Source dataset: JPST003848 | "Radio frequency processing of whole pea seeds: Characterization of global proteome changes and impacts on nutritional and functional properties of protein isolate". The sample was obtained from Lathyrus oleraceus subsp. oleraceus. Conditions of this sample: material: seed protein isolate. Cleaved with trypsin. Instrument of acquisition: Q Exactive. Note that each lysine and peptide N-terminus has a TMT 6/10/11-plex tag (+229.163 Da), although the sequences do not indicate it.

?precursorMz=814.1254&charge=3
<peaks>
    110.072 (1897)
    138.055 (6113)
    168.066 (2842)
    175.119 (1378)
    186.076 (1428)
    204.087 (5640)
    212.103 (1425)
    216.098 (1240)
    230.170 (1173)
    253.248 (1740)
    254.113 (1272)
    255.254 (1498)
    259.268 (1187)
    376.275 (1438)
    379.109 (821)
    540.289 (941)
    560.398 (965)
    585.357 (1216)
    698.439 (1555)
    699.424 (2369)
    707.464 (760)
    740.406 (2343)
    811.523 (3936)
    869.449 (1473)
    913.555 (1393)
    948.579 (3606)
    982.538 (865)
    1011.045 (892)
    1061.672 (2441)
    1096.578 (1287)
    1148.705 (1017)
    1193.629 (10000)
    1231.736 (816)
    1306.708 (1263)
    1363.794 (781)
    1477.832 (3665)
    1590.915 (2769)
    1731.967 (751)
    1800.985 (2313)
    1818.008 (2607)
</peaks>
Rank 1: GVVVDLTPGPSSM(ox)FTFALK
Estimated confidence: 90%
Monoisotopic mass: 2439.3489 Da
Mass error: +2.2 ppm
Protein match: Enoyl reductase (ER) domain-containing protein (KIW84_074707, A0A9D5A093)
Observed mass: 2439.354 Da
Stretches of unproven order: G1-D5, L6-T7, P8-T15, A17-L18
Peaks accounted for: cleaved tag at 230.17 | y1 at 376.28 | y3 at 560.40 | b5 at 699.42 | y4 at 707.46 | b7 at 913.56